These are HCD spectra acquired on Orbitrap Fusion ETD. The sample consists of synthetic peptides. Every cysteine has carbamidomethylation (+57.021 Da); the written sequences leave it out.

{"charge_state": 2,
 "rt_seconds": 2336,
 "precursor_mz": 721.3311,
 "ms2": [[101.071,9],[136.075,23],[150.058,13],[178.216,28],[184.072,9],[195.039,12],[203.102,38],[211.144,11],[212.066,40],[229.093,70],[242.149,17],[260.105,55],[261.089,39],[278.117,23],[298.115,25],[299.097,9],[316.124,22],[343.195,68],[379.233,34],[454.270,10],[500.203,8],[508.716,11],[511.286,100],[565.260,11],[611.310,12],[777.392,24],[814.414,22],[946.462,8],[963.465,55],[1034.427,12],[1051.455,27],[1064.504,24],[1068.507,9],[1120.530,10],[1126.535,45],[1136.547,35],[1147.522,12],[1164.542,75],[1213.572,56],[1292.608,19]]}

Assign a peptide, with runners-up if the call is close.
- NNSYWRETLQM (prob. 0.99)

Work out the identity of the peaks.
1164.542 is b9, 229.093 is b2, 343.195 is internal TLQ, 1213.572 is y9, 963.465 is y7, 260.105 is y2-H2O, 1126.535 is y8, 212.066 is b2-NH3, 261.089 is y2-NH3, 1136.547 is a9, 1051.455 is b8, 298.115 is b3-H2O, 777.392 is y6, 136.075 is Y immonium, 278.117 is y2, 316.124 is b3, 1292.608 is b10, 242.149 is internal LQ, 150.058 is y1, 1034.427 is b8-NH3, 1147.522 is b9-NH3, 101.071 is Q immonium, 299.097 is b3-NH3

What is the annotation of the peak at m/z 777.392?
Ion: y6. m/z: 777.392. Corresponds to the last 6 residues (RETLQM), charge 1+.

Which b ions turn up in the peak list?
b2, b3, b8, b9 and b10.

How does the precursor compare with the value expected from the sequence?
The calculated value is m/z 721.3301, and the resulting error is +1.4 ppm.

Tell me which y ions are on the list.
y1, y2, y6, y7, y8 and y9.